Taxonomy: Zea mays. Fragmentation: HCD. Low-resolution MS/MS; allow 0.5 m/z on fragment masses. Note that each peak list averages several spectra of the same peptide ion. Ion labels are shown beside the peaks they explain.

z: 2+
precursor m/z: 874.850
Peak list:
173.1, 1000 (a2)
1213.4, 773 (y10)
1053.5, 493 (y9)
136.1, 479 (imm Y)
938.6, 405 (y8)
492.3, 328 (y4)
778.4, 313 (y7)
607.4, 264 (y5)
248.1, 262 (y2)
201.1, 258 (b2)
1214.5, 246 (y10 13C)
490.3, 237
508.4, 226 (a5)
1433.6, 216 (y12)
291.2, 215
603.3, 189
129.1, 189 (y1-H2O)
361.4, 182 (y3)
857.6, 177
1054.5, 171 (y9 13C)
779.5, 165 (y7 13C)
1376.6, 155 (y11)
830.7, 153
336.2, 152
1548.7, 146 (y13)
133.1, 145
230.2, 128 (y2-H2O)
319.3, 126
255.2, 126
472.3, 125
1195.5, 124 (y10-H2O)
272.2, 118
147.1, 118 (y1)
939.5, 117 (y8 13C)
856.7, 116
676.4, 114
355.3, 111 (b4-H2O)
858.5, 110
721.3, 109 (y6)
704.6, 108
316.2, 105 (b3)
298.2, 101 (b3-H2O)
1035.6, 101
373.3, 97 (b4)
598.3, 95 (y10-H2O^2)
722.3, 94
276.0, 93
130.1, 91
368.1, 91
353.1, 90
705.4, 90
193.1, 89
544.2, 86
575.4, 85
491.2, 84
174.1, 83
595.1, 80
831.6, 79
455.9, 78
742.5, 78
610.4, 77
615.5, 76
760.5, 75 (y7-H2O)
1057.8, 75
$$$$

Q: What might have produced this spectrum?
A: SLDGYC(+57.02)DC(+57.02)GNDMLTK, probability 0.99